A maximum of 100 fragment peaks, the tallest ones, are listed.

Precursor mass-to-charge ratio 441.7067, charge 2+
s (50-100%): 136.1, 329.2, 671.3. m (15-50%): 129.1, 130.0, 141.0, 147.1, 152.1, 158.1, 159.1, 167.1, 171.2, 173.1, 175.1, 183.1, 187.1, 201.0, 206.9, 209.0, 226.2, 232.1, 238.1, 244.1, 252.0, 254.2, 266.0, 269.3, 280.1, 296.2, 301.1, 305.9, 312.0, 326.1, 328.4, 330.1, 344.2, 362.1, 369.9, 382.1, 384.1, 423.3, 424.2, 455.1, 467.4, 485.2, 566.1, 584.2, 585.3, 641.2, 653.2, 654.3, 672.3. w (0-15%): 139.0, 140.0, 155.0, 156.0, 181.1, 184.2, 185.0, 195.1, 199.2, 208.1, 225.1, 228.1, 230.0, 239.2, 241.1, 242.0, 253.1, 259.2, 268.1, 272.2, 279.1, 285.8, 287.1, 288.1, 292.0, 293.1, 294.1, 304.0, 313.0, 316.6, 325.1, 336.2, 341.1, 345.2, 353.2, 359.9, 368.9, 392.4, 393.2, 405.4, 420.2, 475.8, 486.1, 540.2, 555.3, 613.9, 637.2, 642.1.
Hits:
  ISVSS[+79.9663]PGR (prob. 0.65)
  ISVS[+79.9663]SPGR (prob. 0.30)
From protein: Protein phosphatase 1 regulatory subunit 37 (Ppp1r37, Q8BKR5) | Location: 579-586 | Taxon: Mus musculus | Measured neutral mass: 881.399 Da
Peak assignments, taking the likeliest candidate: 175.1 is y1; 232.1 is y2; 329.2 is y3; 201.0 is b2; 485.2 is y5-H3PO4; 584.2 is y6-H3PO4; 671.3 is y7-H3PO4; 183.1 is b2-H2O; 173.1 is a2; 272.2 is a3; 486.1 is y5-H3PO4 M+1; 672.3 is y7-H3PO4 M+1

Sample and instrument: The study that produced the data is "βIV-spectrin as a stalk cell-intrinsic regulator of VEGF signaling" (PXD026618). The sample analysed here came from Mus musculus. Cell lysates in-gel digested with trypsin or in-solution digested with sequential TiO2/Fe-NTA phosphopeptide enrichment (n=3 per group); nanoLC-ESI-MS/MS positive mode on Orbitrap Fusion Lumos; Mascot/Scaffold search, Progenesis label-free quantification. Experimental condition: material: endothelial cells; extract: phosphopeptide enrichment, TiO2. The spectra were recorded on Orbitrap Fusion Lumos. The fragment scans are low resolution (about ±0.5 m/z).